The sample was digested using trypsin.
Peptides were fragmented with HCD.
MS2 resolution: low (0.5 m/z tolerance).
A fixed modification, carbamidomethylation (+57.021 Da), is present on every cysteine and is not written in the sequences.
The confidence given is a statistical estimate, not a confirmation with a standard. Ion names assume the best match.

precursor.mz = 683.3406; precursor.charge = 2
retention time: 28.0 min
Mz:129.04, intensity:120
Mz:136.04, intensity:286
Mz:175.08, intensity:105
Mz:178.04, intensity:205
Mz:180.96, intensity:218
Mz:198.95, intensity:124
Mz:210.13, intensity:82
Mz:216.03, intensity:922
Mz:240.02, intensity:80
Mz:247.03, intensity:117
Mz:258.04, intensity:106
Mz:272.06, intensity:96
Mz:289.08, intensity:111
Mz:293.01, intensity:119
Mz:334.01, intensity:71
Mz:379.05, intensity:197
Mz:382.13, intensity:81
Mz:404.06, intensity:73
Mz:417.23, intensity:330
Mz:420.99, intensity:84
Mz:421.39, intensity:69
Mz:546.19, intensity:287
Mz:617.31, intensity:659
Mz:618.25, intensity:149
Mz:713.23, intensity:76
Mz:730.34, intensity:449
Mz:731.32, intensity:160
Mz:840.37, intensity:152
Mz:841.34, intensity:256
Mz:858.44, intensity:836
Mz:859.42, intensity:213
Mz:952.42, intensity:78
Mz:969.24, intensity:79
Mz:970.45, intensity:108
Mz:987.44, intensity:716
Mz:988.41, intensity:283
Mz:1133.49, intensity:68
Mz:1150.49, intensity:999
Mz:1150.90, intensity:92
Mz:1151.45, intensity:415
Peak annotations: 175.08: y1; 289.08: y2; 417.23: y3; 546.19: y4; 617.31: y5; 730.34: y6; 858.44: y7; 987.44: y8; 1150.49: y9; 216.03: b2; 379.05: b3; 272.06: y2-NH3; 713.23: y6-NH3; 840.37: y7-H2O; 841.34: y7-NH3; 970.45: y8-NH3; 1133.49: y9-NH3; 198.95: b2-NH3; 136.04: imm Y; 618.25: y5 M+1; 731.32: y6 M+1; 859.42: y7 M+1; 988.41: y8 M+1
Top candidate: SQYEQLAEKNR - very strong, 99%
Mods: none | Molecular formula: C57H92N18O21 | Explained intensity: 78% | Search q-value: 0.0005 | Neutral mass: 1364.667 Da